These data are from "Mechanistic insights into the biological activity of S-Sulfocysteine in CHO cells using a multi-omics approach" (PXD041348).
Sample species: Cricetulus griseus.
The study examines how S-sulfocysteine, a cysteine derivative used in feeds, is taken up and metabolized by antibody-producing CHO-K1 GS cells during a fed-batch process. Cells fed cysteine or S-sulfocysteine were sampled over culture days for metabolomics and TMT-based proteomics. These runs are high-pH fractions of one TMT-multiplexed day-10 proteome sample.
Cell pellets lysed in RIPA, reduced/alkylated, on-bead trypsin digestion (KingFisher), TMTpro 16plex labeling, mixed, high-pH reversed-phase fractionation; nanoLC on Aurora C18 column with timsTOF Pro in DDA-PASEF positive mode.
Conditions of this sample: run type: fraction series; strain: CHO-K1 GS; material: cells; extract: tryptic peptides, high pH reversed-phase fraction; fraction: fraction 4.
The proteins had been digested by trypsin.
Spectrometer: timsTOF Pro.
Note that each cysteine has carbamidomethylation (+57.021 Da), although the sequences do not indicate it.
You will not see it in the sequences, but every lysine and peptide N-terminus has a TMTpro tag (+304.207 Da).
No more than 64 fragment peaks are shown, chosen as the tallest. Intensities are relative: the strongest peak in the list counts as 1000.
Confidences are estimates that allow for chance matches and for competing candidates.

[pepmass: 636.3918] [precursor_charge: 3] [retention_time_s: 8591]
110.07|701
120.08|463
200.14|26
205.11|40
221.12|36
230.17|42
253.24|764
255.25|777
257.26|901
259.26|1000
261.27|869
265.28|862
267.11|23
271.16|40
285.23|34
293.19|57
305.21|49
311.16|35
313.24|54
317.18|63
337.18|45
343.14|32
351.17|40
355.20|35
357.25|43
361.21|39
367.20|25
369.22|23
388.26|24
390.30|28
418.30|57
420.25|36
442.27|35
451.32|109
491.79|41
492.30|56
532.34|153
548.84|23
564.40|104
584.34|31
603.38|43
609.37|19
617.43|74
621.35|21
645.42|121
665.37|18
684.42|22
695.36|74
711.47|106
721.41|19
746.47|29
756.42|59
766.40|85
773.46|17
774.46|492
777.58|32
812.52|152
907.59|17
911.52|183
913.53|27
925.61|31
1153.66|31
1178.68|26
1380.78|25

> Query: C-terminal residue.
Lysine, written K.

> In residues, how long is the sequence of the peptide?
It contains 11 residues.

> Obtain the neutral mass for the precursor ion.
The expression (m/z − 1.00728) × 3 evaluates to 1906.154 Da.

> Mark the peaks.
110.07 Imm-H, 774.46 b4+, 120.08 Imm-F, 911.52 b5+, 532.34 b2+, 812.52 y4+, 645.42 b3+, 451.32 y1+, 711.47 y3+, 564.40 y2+, 617.43 a3+, 418.30 b1+, 305.21 intact tag, 491.79 b6++, 925.61 y5+, 746.47 a4+, 390.30 a1+, 1178.68 b8-H2O+, 907.59 y5-H2O+

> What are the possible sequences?
#1 INIEHALTFLK (confidence 99%)

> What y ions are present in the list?
y1, y2, y3, y4 and y5.

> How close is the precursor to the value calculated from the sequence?
The theoretical value, m/z 636.3918, yields a relative error of -0.1 ppm.